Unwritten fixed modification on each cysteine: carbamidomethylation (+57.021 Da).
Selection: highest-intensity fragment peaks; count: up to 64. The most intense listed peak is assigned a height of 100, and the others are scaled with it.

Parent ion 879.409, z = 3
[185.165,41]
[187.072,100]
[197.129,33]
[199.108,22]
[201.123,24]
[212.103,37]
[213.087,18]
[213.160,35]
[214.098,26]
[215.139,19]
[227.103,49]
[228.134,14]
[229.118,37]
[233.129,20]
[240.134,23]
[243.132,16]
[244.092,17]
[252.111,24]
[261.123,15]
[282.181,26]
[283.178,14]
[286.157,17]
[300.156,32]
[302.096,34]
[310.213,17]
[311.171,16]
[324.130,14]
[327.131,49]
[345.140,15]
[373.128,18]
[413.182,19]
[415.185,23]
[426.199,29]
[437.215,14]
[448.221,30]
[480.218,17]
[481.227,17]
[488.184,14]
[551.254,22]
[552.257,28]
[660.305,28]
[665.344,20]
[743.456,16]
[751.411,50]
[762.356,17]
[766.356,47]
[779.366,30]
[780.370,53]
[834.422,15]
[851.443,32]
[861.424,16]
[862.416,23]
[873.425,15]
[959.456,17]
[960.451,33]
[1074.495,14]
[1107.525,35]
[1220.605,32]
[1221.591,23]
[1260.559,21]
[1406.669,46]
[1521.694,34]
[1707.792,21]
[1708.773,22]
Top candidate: DAIDAGTVWWDGELFSGRPDWDK, 0.99
Modifications: none
Share of listed intensity explained: 28%
Bond coverage: 12 of 22
Measured neutral mass: 2635.205 Da
Fragment ions:
187.072 → b2
244.092 → internal-DAG
300.156 → b3
345.140 → internal-DAGT
415.185 → b4
437.215 → y7^2+
448.221 → y3
660.305 → y5
873.425 → y7
960.451 → y8
1107.525 → y9
1220.605 → y10
1406.669 → y12
1521.694 → y13
1707.792 → y14

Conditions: The digest was prepared with trypsin. The fragmentation method was HCD, and the measurements were made on Q Exactive.